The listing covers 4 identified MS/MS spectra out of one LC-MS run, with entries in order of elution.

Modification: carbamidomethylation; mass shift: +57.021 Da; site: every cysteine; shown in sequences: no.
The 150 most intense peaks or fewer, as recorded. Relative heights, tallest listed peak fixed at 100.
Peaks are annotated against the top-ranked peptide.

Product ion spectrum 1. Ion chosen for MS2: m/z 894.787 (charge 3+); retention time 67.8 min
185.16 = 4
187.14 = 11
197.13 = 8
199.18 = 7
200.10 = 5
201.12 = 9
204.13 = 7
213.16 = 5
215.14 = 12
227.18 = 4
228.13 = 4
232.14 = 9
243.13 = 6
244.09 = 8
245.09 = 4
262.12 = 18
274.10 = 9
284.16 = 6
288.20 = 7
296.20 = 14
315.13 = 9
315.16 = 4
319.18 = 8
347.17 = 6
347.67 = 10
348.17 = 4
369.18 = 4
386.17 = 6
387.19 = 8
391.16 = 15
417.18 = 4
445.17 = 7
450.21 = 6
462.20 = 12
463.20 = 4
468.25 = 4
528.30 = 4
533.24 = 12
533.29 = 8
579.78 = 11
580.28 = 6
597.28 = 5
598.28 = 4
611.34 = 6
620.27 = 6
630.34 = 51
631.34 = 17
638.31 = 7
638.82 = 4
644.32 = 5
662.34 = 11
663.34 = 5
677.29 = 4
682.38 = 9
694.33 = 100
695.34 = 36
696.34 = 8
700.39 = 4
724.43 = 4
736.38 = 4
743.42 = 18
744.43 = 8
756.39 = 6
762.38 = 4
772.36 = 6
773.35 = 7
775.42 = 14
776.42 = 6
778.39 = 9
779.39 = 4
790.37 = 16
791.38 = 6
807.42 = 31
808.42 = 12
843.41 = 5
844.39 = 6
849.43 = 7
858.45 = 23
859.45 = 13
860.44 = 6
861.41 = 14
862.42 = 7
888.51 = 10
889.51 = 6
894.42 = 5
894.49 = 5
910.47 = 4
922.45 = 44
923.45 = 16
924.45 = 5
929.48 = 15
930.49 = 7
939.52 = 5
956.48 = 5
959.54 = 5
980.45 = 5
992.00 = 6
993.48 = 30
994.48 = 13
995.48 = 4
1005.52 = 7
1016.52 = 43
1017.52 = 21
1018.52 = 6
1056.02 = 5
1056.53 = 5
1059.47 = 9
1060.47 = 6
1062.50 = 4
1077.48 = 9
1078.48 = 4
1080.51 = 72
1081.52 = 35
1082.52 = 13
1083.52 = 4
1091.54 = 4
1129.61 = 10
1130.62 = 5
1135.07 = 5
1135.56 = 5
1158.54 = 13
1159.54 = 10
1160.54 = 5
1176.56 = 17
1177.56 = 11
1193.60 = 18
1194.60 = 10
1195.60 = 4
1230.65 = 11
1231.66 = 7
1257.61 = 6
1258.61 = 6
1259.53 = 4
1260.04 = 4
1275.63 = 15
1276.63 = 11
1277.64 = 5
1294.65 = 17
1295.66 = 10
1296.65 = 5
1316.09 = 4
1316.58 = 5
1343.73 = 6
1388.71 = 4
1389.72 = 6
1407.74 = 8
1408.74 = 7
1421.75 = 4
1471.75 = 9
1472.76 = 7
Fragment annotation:
- 232.14: y2 +GR
- 450.21: y4 +AM(ox)
- 597.28: y5 +F
- 694.33: y6 +P
- 347.67: y6^2+
- 807.42: y7 +L
- 922.45: y8 +D
- 993.48: y9 +A
- 1080.51: y10 +S
- 1193.60: y11 +I
- 1294.65: y12 +T
- 1407.74: y13 +L
- 262.12: b2 +FN
- 391.16: b3 +E
- 462.20: b4 +A
- 533.24: b5 +A
- 620.27: b6 +S
- 677.29: b7 +G
- 790.37: b8 +L
- 861.41: b9 +A
- 1077.48: b11 +N(deam)T
- 1176.56: b12 +V
- 1275.63: b13 +V
- 1388.71: b14 +L
- 630.34: y6-CH4SO
- 743.42: y7-CH4SO
- 858.45: y8-CH4SO
- 929.48: y9-CH4SO
- 1016.52: y10-CH4SO
- 1062.50: y10-H2O
- 1129.61: y11-CH4SO
- 1230.65: y12-CH4SO
- 1343.73: y13-CH4SO
- 1389.72: y13-H2O
- 245.09: b2-NH3
- 445.17: b4-NH3
- 772.36: b8-H2O
- 773.35: b8-NH3
- 843.41: b9-H2O
- 844.39: b9-NH3
- 1059.47: b11-H2O
- 1158.54: b12-H2O
- 1257.61: b13-H2O
- 1471.75: b15-H2O
- 762.38: a8
- 185.16: int(VL-CO)
- 187.14: int(LT-CO)
- 197.13: int(LT-H2O)
- 201.12: int(TV)
- 213.16: int(VL)
- 215.14: int(LT)
- 244.09: int(NE)
- 274.10: int(SAD)
- 315.13: int(NEA)
- 386.17: int(NEAA)
- 387.19: int(AN(deam)TV)
- 463.20: int(PFAM(ox))
- 348.17: y6^2+ isotope
- 631.34: y6-CH4SO isotope
- 695.34: y6 isotope
- 696.34: y6 2nd isotope
- 744.43: y7-CH4SO isotope
- 791.38: b8 isotope
- 808.42: y7 isotope
- 859.45: y8-CH4SO isotope
- 862.42: b9 isotope
- 923.45: y8 isotope
- 924.45: y8 2nd isotope
- 930.49: y9-CH4SO isotope
- 994.48: y9 isotope
- 995.48: y9 2nd isotope
- 1017.52: y10-CH4SO isotope
- 1018.52: y10-CH4SO 2nd isotope
- 1060.47: b11-H2O isotope
- 1078.48: b11 isotope
- 1081.52: y10 isotope
- 1082.52: y10 2nd isotope
- 1083.52: y10 3rd isotope
- 1159.54: b12-H2O isotope
- 1160.54: b12-H2O 2nd isotope
- 1177.56: b12 isotope
- 1194.60: y11 isotope
- 1195.60: y11 2nd isotope
- 1231.66: y12-CH4SO isotope
- 1258.61: b13-H2O isotope
- 1276.63: b13 isotope
- 1277.64: b13 2nd isotope
- 1295.66: y12 isotope
- 1296.65: y12 2nd isotope
- 1408.74: y13 isotope
- 1472.76: b15-H2O isotope
First choice: FNEAASGLAN(deam)TVVLTISADLPFAM(ox)GR
Confidence: 0.95
Mods: deamidation on N10 and oxidation on M24
Theoretical neutral mass: 2681.3371 Da
Intensity explained: 77%
Taxon: Cupriavidus necator
Neutral mass: 2681.339 Da

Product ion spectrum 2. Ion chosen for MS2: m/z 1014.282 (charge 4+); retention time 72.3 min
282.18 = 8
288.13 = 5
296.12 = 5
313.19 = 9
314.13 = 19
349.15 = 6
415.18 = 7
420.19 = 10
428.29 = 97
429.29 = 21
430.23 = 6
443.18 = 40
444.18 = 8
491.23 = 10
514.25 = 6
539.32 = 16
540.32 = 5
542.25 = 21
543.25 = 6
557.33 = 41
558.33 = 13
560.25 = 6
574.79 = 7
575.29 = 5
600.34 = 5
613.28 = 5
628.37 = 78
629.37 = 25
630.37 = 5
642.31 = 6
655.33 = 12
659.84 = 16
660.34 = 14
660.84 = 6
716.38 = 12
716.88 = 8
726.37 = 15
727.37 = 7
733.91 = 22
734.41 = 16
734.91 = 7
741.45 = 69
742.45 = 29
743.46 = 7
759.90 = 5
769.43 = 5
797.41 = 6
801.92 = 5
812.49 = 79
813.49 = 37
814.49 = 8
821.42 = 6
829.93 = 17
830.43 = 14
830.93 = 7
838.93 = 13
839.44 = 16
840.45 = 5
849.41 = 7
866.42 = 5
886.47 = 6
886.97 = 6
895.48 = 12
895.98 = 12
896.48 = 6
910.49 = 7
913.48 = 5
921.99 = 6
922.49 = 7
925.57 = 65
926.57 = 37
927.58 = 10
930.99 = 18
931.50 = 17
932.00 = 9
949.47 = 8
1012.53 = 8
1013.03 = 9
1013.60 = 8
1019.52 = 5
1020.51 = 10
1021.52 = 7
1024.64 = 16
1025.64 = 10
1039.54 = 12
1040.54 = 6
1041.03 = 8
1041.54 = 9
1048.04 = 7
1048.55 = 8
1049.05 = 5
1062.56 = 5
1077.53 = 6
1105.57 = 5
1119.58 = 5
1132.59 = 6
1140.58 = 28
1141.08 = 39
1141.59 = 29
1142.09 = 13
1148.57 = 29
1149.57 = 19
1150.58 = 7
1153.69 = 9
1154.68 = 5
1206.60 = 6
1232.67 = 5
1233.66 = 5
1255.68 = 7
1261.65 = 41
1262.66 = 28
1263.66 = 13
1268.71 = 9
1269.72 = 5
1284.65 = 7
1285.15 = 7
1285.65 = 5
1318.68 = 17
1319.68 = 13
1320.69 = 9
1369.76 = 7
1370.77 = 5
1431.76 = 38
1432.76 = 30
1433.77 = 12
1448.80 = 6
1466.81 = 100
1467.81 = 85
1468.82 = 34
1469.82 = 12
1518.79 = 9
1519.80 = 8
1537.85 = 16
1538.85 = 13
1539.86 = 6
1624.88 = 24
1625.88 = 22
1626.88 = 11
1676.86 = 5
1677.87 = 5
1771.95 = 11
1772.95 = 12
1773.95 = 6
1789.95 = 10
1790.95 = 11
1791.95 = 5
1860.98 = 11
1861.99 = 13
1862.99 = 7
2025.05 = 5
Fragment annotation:
- 428.29: y4
- 557.33: y5 +E
- 628.37: y6 +A
- 741.45: y7 +L
- 812.49: y8 +A
- 925.57: y9 +L
- 1024.64: y10 +V
- 1153.69: y11 +E
- 1268.71: y12 +D
- 1369.76: y13 +T
- 1466.81: y14 +P
- 733.91: y14^2+
- 1537.85: y15 +A
- 769.43: y15^2+
- 1624.88: y16 +S
- 1771.95: y17 +F
- 921.99: y18^2+ +A
- 313.19: b3 +AQL
- 642.31: b6 +EEA
- 1020.51: b9 +LQH
- 1077.53: b10 +G
- 1148.57: b11 +A
- 574.79: b11^2+
- 1261.65: b12 +L
- 1318.68: b13 +G
- 659.84: b13^2+
- 1431.76: b14 +L
- 716.38: b14^2+
- 1518.79: b15 +S
- 759.90: b15^2+
- 1676.86: b17 +TG
- 838.93: b17^2+
- 1789.95: b18 +L
- 895.48: b18^2+
- 1860.98: b19 +A
- 930.99: b19^2+
- 1012.53: b20^2+ +Y
- 1048.04: b21^2+ +A
- 1140.58: b23^2+ +NA
- 539.32: y5-H2O
- 1448.80: y14-H2O
- 866.42: b8-NH3
- 829.93: b17-H2O^2+
- 1039.54: b21-NH3^2+
- 1233.66: a12
- 282.18: int(PLA)
- 296.12: int(PTD-H2O)
- 314.13: int(PTD)
- 349.15: int(YAN)
- 420.19: int(AYAN)
- 443.18: int(PTDE)
- 542.25: int(PTDEV)
- 655.33: int(PTDEVL)
- 429.29: y4 isotope
- 444.18: int(PTDE) isotope
- 540.32: y5-H2O isotope
- 543.25: int(PTDEV) isotope
- 558.33: y5 isotope
- 575.29: b11^2+ isotope
- 629.37: y6 isotope
- 630.37: y6 2nd isotope
- 660.34: b13^2+ isotope
- 660.84: b13^2+ 2nd isotope
- 716.88: b14^2+ isotope
- 734.41: y14^2+ isotope
- 734.91: y14^2+ 2nd isotope
- 742.45: y7 isotope
- 743.46: y7 2nd isotope
- 813.49: y8 isotope
- 814.49: y8 2nd isotope
- 830.43: b17-H2O^2+ isotope
- 830.93: b17-H2O^2+ 2nd isotope
- 839.44: b17^2+ isotope
- 895.98: b18^2+ isotope
- 896.48: b18^2+ 2nd isotope
- 922.49: y18^2+ isotope
- 926.57: y9 isotope
- 927.58: y9 2nd isotope
- 931.50: b19^2+ isotope
- 932.00: b19^2+ 2nd isotope
- 1013.03: b20^2+ isotope
- 1021.52: b9 isotope
- 1025.64: y10 isotope
- 1048.55: b21^2+ isotope
- 1049.05: b21^2+ 2nd isotope
- 1141.08: b23^2+ isotope
- 1141.59: b23^2+ 2nd isotope
- 1142.09: b23^2+ 3rd isotope
- 1149.57: b11 isotope
- 1150.58: b11 2nd isotope
- 1154.68: y11 isotope
- 1262.66: b12 isotope
- 1263.66: b12 2nd isotope
- 1269.72: y12 isotope
- 1319.68: b13 isotope
- 1320.69: b13 2nd isotope
- 1370.77: y13 isotope
- 1432.76: b14 isotope
- 1433.77: b14 2nd isotope
- 1467.81: y14 isotope
- 1468.82: y14 2nd isotope
- 1469.82: y14 3rd isotope
- 1519.80: b15 isotope
- 1538.85: y15 isotope
- 1539.86: y15 2nd isotope
- 1625.88: y16 isotope
- 1626.88: y16 2nd isotope
- 1677.87: b17 isotope
- 1772.95: y17 isotope
- 1773.95: y17 2nd isotope
- 1790.95: b18 isotope
- 1791.95: b18 2nd isotope
- 1861.99: b19 isotope
- 1862.99: b19 2nd isotope
First choice: AQLEEALQHGALGLSTGLAYANAFSAPTDEVLALAEPLAK selected as M+3
Confidence: 0.98
Mods: none
Theoretical neutral mass: 4050.0950 Da
Intensity explained: 90%
Taxon: Cupriavidus necator
Neutral mass: 4053.099 Da (M+3 peak)

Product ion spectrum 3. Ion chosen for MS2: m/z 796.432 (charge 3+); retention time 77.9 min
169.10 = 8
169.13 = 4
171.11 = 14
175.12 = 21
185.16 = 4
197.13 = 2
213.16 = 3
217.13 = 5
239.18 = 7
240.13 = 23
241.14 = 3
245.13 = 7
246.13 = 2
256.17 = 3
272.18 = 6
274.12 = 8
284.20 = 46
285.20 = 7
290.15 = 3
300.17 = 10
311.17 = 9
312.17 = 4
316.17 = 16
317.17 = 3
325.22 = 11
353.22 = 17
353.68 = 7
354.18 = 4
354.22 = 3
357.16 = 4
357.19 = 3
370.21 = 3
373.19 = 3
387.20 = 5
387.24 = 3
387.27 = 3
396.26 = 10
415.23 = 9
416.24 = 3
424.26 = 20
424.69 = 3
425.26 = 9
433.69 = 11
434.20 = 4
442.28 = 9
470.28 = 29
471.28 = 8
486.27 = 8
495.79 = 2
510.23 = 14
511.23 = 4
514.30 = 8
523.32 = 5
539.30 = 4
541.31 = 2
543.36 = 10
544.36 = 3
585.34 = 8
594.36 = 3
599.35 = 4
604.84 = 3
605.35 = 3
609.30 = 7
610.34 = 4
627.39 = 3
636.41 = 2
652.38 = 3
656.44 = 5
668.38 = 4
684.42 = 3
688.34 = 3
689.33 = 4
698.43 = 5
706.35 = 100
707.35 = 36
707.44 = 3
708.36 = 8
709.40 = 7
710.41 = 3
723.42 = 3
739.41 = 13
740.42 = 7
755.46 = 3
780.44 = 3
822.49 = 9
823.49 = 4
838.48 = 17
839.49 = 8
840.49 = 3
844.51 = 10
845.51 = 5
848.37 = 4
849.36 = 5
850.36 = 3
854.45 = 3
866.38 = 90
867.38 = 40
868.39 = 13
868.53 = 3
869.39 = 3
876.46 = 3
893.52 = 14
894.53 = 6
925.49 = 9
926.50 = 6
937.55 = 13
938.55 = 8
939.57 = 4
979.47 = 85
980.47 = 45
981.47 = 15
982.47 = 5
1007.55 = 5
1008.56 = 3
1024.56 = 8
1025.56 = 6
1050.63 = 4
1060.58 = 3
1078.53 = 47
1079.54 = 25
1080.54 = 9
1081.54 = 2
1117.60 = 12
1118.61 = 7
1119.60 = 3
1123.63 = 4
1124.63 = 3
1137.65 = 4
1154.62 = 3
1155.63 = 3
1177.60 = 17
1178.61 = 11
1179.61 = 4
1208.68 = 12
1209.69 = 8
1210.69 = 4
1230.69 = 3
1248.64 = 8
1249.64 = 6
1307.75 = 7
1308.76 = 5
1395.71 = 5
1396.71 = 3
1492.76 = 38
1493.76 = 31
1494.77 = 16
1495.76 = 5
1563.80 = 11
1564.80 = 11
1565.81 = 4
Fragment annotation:
- 175.12: y1 +R
- 290.15: y2 +D
- 510.23: y4 +GY
- 609.30: y5 +V
- 706.35: y6 +P
- 353.68: y6^2+
- 866.38: y7 +C
- 433.69: y7^2+
- 979.47: y8 +I
- 1078.53: y9 +V
- 1177.60: y10 +V
- 1248.64: y11 +A
- 1395.71: y12 +F
- 1492.76: y13 +P
- 1563.80: y14 +A
- 171.11: b2 +GI
- 284.20: b3 +I
- 470.28: b4 +W
- 709.40: b7 +PAA
- 822.49: b8 +I
- 893.52: b9 +A
- 1137.65: b11 +PF
- 1208.68: b12 +A
- 1307.75: b13 +V
- 688.34: y6-H2O
- 689.33: y6-NH3
- 848.37: y7-H2O
- 849.36: y7-NH3
- 424.69: y7-H2O^2+
- 442.28: a4
- 169.10: int(PA)
- 169.13: int(PV-CO)
- 185.16: int(VI-CO)
- 197.13: int(PV)
- 213.16: int(VI)
- 217.13: int(PF-CO)
- 240.13: int(PAA)
- 245.13: int(PF)
- 246.13: int(IC-CO)
- 256.17: int(AAI)
- 272.18: int(IW-CO)
- 274.12: int(IC)
- 300.17: int(IW)
- 316.17: int(APF)
- 353.22: int(PAAI)
- 357.16: int(CPV)
- 373.19: int(VIC)
- 387.20: int(APFA)
- 415.23: int(PFAV)
- 424.26: int(PAAIA)
- 514.30: int(PFAVV)
- 627.39: int(PFAVVI)
- 241.14: int(PAA) isotope
- 285.20: b3 isotope
- 317.17: int(APF) isotope
- 354.18: y6^2+ isotope
- 354.22: int(PAAI) isotope
- 416.24: int(PFAV) isotope
- 425.26: int(PAAIA) isotope
- 434.20: y7^2+ isotope
- 471.28: b4 isotope
- 511.23: y4 isotope
- 707.35: y6 isotope
- 708.36: y6 2nd isotope
- 710.41: b7 isotope
- 823.49: b8 isotope
- 850.36: y7-NH3 isotope
- 867.38: y7 isotope
- 868.39: y7 2nd isotope
- 869.39: y7 3rd isotope
- 894.53: b9 isotope
- 980.47: y8 isotope
- 981.47: y8 2nd isotope
- 982.47: y8 3rd isotope
- 1079.54: y9 isotope
- 1080.54: y9 2nd isotope
- 1081.54: y9 3rd isotope
- 1178.61: y10 isotope
- 1179.61: y10 2nd isotope
- 1209.69: b12 isotope
- 1210.69: b12 2nd isotope
- 1249.64: y11 isotope
- 1308.76: b13 isotope
- 1396.71: y12 isotope
- 1493.76: y13 isotope
- 1494.77: y13 2nd isotope
- 1495.76: y13 3rd isotope
- 1564.80: y14 isotope
- 1565.81: y14 2nd isotope
First choice: GIIWPAAIAPFAVVICPVGYDR selected as M+2
Confidence: 0.99
Mods: only the fixed ones
Theoretical neutral mass: 2384.2715 Da
Intensity explained: 78%
Taxon: Cupriavidus necator
Neutral mass: 2386.274 Da (M+2 peak)

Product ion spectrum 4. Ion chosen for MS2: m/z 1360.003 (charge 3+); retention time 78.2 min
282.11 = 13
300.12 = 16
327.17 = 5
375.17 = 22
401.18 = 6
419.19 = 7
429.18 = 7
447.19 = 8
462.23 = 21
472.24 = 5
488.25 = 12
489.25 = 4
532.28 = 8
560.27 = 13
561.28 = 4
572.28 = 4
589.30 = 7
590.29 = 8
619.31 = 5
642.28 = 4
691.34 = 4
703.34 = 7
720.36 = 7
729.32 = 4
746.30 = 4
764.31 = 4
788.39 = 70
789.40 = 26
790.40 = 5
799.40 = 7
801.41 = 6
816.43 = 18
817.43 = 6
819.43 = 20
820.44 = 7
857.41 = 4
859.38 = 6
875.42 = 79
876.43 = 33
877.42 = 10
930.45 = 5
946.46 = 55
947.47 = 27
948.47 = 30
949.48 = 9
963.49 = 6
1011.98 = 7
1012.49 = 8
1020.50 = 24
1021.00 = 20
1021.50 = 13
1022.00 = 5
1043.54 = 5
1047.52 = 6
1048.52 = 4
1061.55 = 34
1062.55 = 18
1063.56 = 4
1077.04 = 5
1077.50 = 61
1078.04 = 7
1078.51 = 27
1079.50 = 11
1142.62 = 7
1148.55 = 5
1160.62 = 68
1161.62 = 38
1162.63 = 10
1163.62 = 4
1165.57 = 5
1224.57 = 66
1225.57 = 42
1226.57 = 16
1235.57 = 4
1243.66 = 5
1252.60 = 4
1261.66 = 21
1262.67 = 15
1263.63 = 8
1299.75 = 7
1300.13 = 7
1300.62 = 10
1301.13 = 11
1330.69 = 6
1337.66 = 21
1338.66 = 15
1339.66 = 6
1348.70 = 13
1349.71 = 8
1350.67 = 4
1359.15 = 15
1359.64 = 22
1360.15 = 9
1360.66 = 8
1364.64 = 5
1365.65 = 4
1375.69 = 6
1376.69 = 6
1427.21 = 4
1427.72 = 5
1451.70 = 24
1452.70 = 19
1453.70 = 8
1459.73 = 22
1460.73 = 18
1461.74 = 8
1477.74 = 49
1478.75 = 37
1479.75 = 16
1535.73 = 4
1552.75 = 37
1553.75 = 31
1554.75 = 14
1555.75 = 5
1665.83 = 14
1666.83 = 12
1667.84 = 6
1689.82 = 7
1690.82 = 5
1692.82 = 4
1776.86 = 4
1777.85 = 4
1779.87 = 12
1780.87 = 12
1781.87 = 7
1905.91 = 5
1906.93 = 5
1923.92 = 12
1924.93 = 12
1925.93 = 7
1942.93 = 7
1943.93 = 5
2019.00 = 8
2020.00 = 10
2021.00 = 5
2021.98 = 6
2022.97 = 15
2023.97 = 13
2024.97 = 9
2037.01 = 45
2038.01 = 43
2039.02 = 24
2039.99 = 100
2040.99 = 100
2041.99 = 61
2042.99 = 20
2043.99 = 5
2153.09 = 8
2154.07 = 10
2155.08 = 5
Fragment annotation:
- 462.23: y3 +WEK
- 590.29: y4 +Q
- 691.34: y5 +T
- 788.39: y6 +P
- 875.42: y7 +S
- 946.46: y8 +A
- 1077.50: y9 +M
- 1224.57: y10 +F
- 1337.66: y11 +L
- 1451.70: y12 +N
- 1552.75: y13 +T
- 1665.83: y14 +L
- 1779.87: y15 +N
- 1942.93: y16 +Y
- 2039.99: y17 +P
- 1020.50: y17^2+
- 2153.09: y18 +L
- 1077.04: y18^2+
- 1300.13: y22^2+
- 1364.64: y23^2+ +E
- 472.24: b4
- 619.31: b5 +F
- 720.36: b6 +T
- 819.43: b7 +V
- 948.47: b8 +E
- 1061.55: b9 +L
- 1160.62: b10 +V
- 1261.66: b11 +T
- 1348.70: b12 +S
- 1477.74: b13 +E
- 1689.82: b15 +PD
- 1776.86: b16 +S
- 1923.92: b17 +F
- 2037.01: b18 +L
- 572.28: y4-H2O
- 857.41: y7-H2O
- 1535.73: y13-NH3
- 2021.98: y17-H2O
- 2022.97: y17-NH3
- 1011.98: y17-NH3^2+
- 703.34: b6-NH3
- 801.41: b7-H2O
- 1043.54: b9-H2O
- 1142.62: b10-H2O
- 1243.66: b11-H2O
- 1330.69: b12-H2O
- 1459.73: b13-H2O
- 1905.91: b17-H2O
- 2019.00: b18-H2O
- 282.11: int(PDS-H2O)
- 300.12: int(PDS)
- 327.17: int(PTQ)
- 375.17: int(PYN)
- 447.19: int(PDSF)
- 488.25: int(LPYN)
- 560.27: int(PDSFL)
- 589.30: int(PYNLT)
- 489.25: int(LPYN) isotope
- 561.28: int(PDSFL) isotope
- 789.40: y6 isotope
- 790.40: y6 2nd isotope
- 876.43: y7 isotope
- 947.47: y8 isotope
- 949.48: b8 isotope
- 1012.49: y17-NH3^2+ isotope
- 1021.00: y17^2+ isotope
- 1021.50: y17^2+ 2nd isotope
- 1022.00: y17^2+ 3rd isotope
- 1062.55: b9 isotope
- 1063.56: b9 2nd isotope
- 1078.51: y9 isotope
- 1079.50: y9 2nd isotope
- 1161.62: b10 isotope
- 1162.63: b10 2nd isotope
- 1225.57: y10 isotope
- 1226.57: y10 2nd isotope
- 1262.67: b11 isotope
- 1300.62: y22^2+ isotope
- 1301.13: y22^2+ 2nd isotope
- 1338.66: y11 isotope
- 1339.66: y11 2nd isotope
- 1349.71: b12 isotope
- 1452.70: y12 isotope
- 1453.70: y12 2nd isotope
- 1460.73: b13-H2O isotope
- 1461.74: b13-H2O 2nd isotope
- 1478.75: b13 isotope
- 1479.75: b13 2nd isotope
- 1553.75: y13 isotope
- 1554.75: y13 2nd isotope
- 1555.75: y13 3rd isotope
- 1666.83: y14 isotope
- 1667.84: y14 2nd isotope
- 1690.82: b15 isotope
- 1777.85: b16 isotope
- 1780.87: y15 isotope
- 1781.87: y15 2nd isotope
- 1906.93: b17-H2O isotope
- 1924.93: b17 isotope
- 1925.93: b17 2nd isotope
- 1943.93: y16 isotope
- 2020.00: b18-H2O isotope
- 2021.00: b18-H2O 2nd isotope
- 2023.97: y17-NH3 isotope
- 2024.97: y17-NH3 2nd isotope
- 2038.01: b18 isotope
- 2039.02: b18 2nd isotope
- 2040.99: y17 isotope
- 2041.99: y17 2nd isotope
- 2042.99: y17 3rd isotope
- 2154.07: y18 isotope
- 2155.08: y18 2nd isotope
First choice: KIDDFTVELVTSEPDSFLPYNLTNLFMASPTQWEK selected as M+2
Confidence: 0.99
Mods: none
Theoretical neutral mass: 4074.9813 Da
Intensity explained: 89%
Neutral mass: 4076.987 Da (M+2 peak)

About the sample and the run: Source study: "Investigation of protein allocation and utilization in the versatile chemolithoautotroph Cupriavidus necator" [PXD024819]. Source organism: Cupriavidus necator H16. The peptides result from digestion with trypsin. Note that the data were acquired on Q Exactive HF with HCD fragmentation.